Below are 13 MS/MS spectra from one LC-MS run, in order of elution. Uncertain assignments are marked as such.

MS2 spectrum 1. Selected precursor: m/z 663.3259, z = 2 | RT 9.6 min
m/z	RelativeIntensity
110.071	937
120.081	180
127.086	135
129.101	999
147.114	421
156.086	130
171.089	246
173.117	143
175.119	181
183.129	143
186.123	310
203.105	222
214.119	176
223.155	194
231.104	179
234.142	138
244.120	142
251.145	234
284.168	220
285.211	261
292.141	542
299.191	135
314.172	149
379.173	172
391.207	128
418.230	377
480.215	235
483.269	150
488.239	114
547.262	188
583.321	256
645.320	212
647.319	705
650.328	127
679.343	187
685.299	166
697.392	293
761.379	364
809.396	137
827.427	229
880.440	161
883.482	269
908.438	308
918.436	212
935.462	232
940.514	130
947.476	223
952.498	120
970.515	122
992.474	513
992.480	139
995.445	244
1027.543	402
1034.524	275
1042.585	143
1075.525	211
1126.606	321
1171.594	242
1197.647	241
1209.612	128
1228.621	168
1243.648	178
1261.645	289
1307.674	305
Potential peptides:
1. PGHVQQGGFPSSK | strong, 90%
Modified residues: none; Calculated mass: 1324.6524 Da; Share of listed intensity explained: 36%; Bonds covered: 9 of 12; Neutral mass: 1324.637 Da
Fragment matches:
imm H 110.07
imm F 120.08
a2 127.09
y1 147.11
y2 234.14
b3 292.14
b4 391.21
y4 418.23
b6 647.32
y7 679.34
b8 761.38
a9 880.44
b9 908.44
y9-17 918.44
y9 935.46
y10 1034.52
y11 1171.59
y12 1228.62

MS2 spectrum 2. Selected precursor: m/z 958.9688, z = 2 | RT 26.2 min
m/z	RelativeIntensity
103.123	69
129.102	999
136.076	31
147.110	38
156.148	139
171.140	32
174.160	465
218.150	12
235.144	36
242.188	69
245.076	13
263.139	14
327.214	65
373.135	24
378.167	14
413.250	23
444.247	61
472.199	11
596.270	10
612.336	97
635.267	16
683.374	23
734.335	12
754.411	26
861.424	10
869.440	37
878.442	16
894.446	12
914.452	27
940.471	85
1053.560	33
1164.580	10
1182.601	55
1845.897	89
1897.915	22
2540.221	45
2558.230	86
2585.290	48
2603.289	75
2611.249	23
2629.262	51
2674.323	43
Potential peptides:
1. YVDEQVELADAAPAPEAK at M+1 | very strong, 99%
Modified residues: none; Calculated mass: 1914.9211 Da; Share of listed intensity explained: 52%; Bonds covered: 13 of 17; Neutral mass: 1915.923 Da (M+1 peak)
Fragment matches:
y1-18 129.10
imm Y 136.08
y1 147.11
y2 218.15
a2 235.14
b2 263.14
b3 378.17
y4 444.25
y6 612.34
b5 635.27
y7 683.37
b6 734.34
y8 754.41
y9 869.44
y10 940.47
y11 1053.56
y12-18 1164.58
y12 1182.60

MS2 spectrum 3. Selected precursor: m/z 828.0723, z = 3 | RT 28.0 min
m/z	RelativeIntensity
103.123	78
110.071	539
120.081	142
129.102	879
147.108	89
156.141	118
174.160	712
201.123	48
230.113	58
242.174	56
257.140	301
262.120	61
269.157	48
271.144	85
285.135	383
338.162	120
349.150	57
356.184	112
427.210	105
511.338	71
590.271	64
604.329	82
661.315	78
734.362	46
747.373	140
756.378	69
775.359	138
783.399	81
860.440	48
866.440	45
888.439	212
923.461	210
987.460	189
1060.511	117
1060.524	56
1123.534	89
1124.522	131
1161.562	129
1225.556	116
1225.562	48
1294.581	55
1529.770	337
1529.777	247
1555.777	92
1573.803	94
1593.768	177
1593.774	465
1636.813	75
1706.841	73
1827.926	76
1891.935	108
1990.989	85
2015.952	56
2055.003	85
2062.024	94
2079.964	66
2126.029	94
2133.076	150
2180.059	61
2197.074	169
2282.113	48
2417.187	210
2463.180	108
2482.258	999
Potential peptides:
1. HFAAYANLPGTITHGM[Oxidation]YSSATVR at M+1 | very strong, 99%
Modified residues: oxidation on M16; Calculated mass: 2480.1907 Da; Share of listed intensity explained: 44%; Bonds covered: 11 of 22; Neutral mass: 2481.195 Da (M+1 peak)
Fragment matches:
imm H 110.07
imm F 120.08
a2 257.14
b2 285.14
b3-18 338.16
internal YAN 349.15
b4 427.21
b5 590.27
b6 661.32
b7 775.36
y7 783.40
a8 860.44
y8-64 866.44
b8 888.44
y9-64 923.46
y9 987.46
y10-64 1060.52
y10 1124.52
y11-64 1161.56
y11 1225.56
y15-64 1529.77
y15 1593.77
y16 1706.84
y18-64 1827.93
y18 1891.94
y19-64 1990.99
y19 2055.00
y20 2126.03
y21-64 2133.08
y21-17 2180.06
y21 2197.07

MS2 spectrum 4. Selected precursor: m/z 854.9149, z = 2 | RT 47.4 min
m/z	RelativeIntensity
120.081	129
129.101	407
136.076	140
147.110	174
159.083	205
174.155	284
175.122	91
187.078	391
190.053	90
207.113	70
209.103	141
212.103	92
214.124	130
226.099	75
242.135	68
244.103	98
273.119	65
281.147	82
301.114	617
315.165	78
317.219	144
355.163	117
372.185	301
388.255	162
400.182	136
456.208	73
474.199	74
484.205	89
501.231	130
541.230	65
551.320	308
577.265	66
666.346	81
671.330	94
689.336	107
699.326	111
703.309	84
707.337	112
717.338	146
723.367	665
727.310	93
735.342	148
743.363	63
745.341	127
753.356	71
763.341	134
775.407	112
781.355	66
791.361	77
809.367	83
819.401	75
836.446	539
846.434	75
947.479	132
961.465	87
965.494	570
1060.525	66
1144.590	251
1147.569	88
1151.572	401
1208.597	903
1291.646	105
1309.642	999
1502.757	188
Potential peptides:
1. GENVTGWEIGDYAGIK | very strong, 99%
Modified residues: none; Calculated mass: 1707.8104 Da; Share of listed intensity explained: 61%; Bonds covered: 12 of 15; Neutral mass: 1707.815 Da
Fragment matches:
y1-18 129.10
imm Y 136.08
y1 147.11
a3 273.12
b3 301.11
internal NVT 315.17
y3 317.22
a4 372.19
y4 388.26
b4 400.18
internal TGWE 474.20
b5-17 484.21
b5 501.23
b6-17 541.23
y5 551.32
y6 666.35
y7 723.37
b7-17 727.31
y8 836.45
y9-18 947.48
y9 965.49
y10 1151.57
y11 1208.60
y12 1309.64

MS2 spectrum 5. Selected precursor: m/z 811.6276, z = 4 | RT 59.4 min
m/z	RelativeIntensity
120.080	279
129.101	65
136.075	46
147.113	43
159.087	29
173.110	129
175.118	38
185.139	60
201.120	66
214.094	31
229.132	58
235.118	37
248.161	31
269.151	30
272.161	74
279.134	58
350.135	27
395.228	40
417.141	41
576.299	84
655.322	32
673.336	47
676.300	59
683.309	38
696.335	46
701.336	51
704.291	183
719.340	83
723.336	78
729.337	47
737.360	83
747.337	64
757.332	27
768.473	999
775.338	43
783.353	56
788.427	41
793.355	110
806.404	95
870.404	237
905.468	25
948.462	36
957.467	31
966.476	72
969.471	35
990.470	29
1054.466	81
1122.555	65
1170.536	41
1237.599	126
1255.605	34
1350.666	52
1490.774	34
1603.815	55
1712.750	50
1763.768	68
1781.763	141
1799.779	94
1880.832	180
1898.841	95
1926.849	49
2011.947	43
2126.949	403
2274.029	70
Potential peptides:
1. TVYVEHDIDGTHEDTSVLDFVFM[Oxidation]GDVGTK at M+1 | strong, 90%
Modified residues: oxidation on M23; Calculated mass: 3241.4761 Da; Share of listed intensity explained: 39%; Bonds covered: 13 of 28; Neutral mass: 3242.481 Da (M+1 peak)
Fragment matches:
imm F 120.08
y1-18 129.10
imm Y 136.08
y1 147.11
b2 201.12
y2 248.16
y6 576.30
y7 723.34
y8-64 806.40
y8 870.40
y9-64 905.47
b8 957.47
y9 969.47
b15 1712.75
b16-18 1781.76
b16 1799.78
b17-18 1880.83
b17 1898.84
b18 2011.95
b19 2126.95
b20 2274.03

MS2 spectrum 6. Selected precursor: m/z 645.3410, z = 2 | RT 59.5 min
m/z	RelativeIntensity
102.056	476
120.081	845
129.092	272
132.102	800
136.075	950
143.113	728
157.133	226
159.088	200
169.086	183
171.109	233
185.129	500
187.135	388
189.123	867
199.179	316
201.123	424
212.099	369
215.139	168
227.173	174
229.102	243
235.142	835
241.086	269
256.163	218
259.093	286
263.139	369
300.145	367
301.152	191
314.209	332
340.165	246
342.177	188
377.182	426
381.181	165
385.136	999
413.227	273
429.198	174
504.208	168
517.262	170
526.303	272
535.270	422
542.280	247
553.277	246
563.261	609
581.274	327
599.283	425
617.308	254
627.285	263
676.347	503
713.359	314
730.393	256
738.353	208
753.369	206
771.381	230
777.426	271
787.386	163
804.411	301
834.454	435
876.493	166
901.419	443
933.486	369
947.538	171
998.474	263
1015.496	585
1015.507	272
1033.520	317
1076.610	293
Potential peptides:
1. IINNAFGIEEGL | very strong, 99%
Modified residues: none; Calculated mass: 1288.6663 Da; Share of listed intensity explained: 22%; Bonds covered: 6 of 11; Neutral mass: 1288.667 Da
Fragment matches:
imm E 102.06
imm F 120.08
y1 132.10
y2 189.12
a2 199.18
b2 227.17
y4-18 429.20
b5 526.30
y5-18 542.28
y6 617.31
b7-17 713.36
b7 730.39

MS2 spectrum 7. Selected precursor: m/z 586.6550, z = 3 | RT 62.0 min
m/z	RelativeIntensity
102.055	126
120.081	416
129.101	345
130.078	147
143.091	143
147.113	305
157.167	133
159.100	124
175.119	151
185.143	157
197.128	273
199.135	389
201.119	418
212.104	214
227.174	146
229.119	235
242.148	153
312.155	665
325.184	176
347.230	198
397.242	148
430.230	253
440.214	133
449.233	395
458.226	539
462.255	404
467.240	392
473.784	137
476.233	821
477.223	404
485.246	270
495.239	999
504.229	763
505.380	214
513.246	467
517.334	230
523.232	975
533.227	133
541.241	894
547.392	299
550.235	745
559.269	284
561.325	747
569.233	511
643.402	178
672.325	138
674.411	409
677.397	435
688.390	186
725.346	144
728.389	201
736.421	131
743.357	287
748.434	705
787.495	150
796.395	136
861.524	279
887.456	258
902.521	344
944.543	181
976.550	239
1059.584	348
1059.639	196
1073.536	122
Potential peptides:
1. IQTAEEALDLIVDSIK | very strong, 99%
Modified residues: none; Calculated mass: 1756.9458 Da; Share of listed intensity explained: 19%; Bonds covered: 10 of 15; Neutral mass: 1756.943 Da
Fragment matches:
imm E 102.06
y1-18 129.10
y1 147.11
b2 242.15
b3-18 325.18
y3 347.23
y4 462.26
y5 561.33
b6 672.33
y6 674.41
b7-18 725.35
b7 743.36
y7 787.50
y8 902.52

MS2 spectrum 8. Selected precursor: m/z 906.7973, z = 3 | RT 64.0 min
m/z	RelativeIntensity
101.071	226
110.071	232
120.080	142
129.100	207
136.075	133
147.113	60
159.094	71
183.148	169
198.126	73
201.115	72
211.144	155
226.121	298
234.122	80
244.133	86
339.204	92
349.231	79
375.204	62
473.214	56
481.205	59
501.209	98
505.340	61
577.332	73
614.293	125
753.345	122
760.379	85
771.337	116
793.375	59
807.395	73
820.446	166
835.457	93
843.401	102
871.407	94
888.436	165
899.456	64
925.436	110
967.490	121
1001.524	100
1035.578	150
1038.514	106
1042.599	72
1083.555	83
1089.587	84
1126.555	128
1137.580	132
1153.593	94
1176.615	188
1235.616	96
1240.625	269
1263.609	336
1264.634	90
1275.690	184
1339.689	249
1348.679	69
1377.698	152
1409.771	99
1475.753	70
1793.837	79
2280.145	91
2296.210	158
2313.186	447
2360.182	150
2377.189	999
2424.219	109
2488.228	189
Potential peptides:
1. LPQPDYANLNHLVSSVM[Oxidation]SGVTTSLR at M+3 | very strong, 99%
Modified residues: oxidation on M17; Calculated mass: 2714.3698 Da; Share of listed intensity explained: 58%; Bonds covered: 12 of 24; Neutral mass: 2717.370 Da (M+3 peak)
Fragment matches:
imm Q 101.07
imm H 110.07
imm Y 136.08
a2 183.15
internal PQ-28 198.13
b2 211.14
internal PQ 226.12
b3 339.20
y5 577.33
y8 820.45
y9 967.49
y19(2+) 1001.52
y11-64 1089.59
b10 1126.56
y11 1153.59
a11 1235.62
y12 1240.63
b11 1263.61
y13-64 1275.69
y13 1339.69
b13 1475.75
y21 2280.15
y22-64 2313.19
y22-17 2360.18
y22 2377.19
y23-17 2488.23

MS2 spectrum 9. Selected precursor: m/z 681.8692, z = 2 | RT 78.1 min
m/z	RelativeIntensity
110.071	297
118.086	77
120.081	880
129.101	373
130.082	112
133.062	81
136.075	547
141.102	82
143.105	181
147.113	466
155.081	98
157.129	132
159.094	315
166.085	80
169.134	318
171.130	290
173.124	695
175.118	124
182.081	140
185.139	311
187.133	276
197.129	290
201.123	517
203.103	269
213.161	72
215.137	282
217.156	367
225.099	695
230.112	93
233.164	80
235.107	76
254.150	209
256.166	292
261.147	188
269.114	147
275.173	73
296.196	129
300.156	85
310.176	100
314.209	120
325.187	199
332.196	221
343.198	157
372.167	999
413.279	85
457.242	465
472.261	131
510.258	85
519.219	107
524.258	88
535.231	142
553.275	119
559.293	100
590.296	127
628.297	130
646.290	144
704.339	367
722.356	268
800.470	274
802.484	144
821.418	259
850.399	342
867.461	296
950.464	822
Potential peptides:
1. NPLFSYVEPVVV | very strong, 99%
Modified residues: none; Calculated mass: 1361.7231 Da; Share of listed intensity explained: 26%; Bonds covered: 8 of 11; Neutral mass: 1361.724 Da
Fragment matches:
y1 118.09
imm F 120.08
imm Y 136.08
y2 217.16
internal PVV 296.20
b3 325.19
y4 413.28
b4 472.26
b5 559.29
b6-18 704.34
b6 722.36
b7 821.42
b8 950.46

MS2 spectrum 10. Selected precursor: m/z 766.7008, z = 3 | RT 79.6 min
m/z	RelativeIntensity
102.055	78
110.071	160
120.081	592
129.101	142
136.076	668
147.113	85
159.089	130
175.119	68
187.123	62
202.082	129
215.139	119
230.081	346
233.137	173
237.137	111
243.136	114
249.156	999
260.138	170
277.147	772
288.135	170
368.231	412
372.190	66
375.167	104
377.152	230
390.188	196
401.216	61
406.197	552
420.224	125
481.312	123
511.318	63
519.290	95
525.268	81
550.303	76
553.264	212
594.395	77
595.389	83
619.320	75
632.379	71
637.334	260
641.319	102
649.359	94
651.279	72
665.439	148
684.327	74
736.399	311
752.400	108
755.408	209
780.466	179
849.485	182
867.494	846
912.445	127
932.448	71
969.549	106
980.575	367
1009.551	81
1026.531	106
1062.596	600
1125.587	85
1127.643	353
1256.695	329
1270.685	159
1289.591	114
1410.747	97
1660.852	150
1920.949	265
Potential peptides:
1. NDFPYNFESDVSHLLVWSK at M+1 | very strong, 99%
Modified residues: none; Calculated mass: 2296.0800 Da; Share of listed intensity explained: 28%; Bonds covered: 10 of 18; Neutral mass: 2297.081 Da (M+1 peak)
Fragment matches:
imm E 102.06
imm H 110.07
imm F 120.08
y1-18 129.10
imm Y 136.08
y1 147.11
a2 202.08
b2 230.08
internal PYN 375.17
b3 377.15
y3 420.22
y4 519.29
y5 632.38
internal PYNFE 651.28
y15(2+) 912.45
y8 969.55
y11 1270.69
y14 1660.85
y16 1920.95

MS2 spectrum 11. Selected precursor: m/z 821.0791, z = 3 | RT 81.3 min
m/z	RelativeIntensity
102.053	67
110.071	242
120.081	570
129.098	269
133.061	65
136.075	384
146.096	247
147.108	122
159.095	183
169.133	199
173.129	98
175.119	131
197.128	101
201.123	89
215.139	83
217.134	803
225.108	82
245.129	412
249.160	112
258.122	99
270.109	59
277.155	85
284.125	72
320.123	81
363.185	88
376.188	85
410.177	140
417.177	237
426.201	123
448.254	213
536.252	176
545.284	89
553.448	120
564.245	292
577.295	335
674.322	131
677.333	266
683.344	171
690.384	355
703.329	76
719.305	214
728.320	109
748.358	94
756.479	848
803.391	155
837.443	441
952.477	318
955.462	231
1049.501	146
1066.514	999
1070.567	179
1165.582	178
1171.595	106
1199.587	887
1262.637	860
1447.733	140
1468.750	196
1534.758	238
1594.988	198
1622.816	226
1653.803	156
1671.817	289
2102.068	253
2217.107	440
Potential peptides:
1. [Delta:H(2)C(2)]-FADGFLIHSGQPVNDFIETATR | strong, 85%
Modified residues: an acetaldehyde adduct on the N-terminus; Calculated mass: 2460.2074 Da; Share of listed intensity explained: 68%; Bonds covered: 17 of 21; Neutral mass: 2460.215 Da
Fragment matches:
imm H 110.07
imm F 120.08
a1 146.10
internal PV-28 169.13
y1 175.12
internal PV 197.13
a2 217.13
b2 245.13
internal DGF 320.12
internal DFI 376.19
internal HSGQ 410.18
b4 417.18
internal PVND 426.20
y4 448.25
a5 536.25
b5 564.25
y5 577.30
b6 677.33
y6 690.38
y7 837.44
y8 952.48
y9-17 1049.50
y9 1066.51
y10 1165.58
a11 1171.60
b11 1199.59
y11 1262.64
y13 1447.73
y14 1534.76
y15-18 1653.80
y15 1671.82
y19 2102.07
y20 2217.11

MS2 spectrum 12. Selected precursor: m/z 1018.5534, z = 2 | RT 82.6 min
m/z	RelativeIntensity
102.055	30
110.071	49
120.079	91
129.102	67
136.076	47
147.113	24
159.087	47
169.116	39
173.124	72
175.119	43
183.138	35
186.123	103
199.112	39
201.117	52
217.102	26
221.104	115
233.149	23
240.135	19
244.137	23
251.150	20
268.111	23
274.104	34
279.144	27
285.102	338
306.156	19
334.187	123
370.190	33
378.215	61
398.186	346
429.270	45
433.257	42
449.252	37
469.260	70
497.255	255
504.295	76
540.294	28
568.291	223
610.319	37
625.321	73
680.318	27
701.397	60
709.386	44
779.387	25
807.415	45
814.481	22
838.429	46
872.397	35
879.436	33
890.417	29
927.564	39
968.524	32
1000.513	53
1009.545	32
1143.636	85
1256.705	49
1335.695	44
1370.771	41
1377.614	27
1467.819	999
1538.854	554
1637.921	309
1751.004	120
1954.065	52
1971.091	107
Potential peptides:
1. M[Oxidation]HLVAPNLSELIGEVIGAR at M+1 | very strong, 99%
Modified residues: oxidation on M1; Calculated mass: 2034.0932 Da; Share of listed intensity explained: 71%; Bonds covered: 11 of 18; Neutral mass: 2035.092 Da (M+1 peak)
Fragment matches:
imm E 102.06
imm H 110.07
y1 175.12
b2-64 221.10
internal HL 251.15
b2 285.10
b3-64 334.19
a3 370.19
b3 398.19
b4-64 433.26
a4 469.26
b4 497.26
b5-64 504.30
a5 540.29
b5 568.29
y7 701.40
b7 779.39
y8 814.48
y9 927.56
precursor-17(2+) 1009.55
y11 1143.64
y13 1370.77
y14 1467.82
y15 1538.85
y16 1637.92
y17 1751.00

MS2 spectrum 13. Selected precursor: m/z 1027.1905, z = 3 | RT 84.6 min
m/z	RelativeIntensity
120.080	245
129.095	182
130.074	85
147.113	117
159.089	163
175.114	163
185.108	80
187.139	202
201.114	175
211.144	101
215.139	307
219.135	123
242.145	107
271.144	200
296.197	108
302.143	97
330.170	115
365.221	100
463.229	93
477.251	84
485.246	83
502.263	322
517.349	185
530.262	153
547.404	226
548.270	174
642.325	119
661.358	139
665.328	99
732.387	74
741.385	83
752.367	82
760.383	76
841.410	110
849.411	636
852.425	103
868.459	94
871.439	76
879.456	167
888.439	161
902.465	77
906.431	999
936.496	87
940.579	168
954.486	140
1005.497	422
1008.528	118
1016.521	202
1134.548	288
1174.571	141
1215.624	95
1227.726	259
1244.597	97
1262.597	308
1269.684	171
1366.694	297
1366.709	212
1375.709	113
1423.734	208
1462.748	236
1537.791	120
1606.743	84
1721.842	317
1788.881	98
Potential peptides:
1. SLEFAIAQGQWLASLSIQEVGPSYPTER at M+2 | moderate, 80%
2. SLEFAIAQGQ[Deamidated]WLASLSIQEVGPSYPTER at M+1 | very weak, 5%
3. SLEFAIAQ[Deamidated]GQWLASLSIQEVGPSYPTER at M+1 | very weak, 5%
Deamidation and a 13C precursor both add about 1 Da.
Neutral mass: 3078.550 Da (M+2 peak)
Fragment matches (top candidate):
imm F 120.08
imm W 159.09
b3 330.17
y4 502.26
b5-18 530.26
b5 548.27
b6 661.36
y5 665.33
b7 732.39
y6 752.37
y7 849.41
y8-18 888.44
y8 906.43
y9 1005.50
y10 1134.55
y11-18 1244.60
y11 1262.60
y12 1375.71

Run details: The proteins had been digested by trypsin.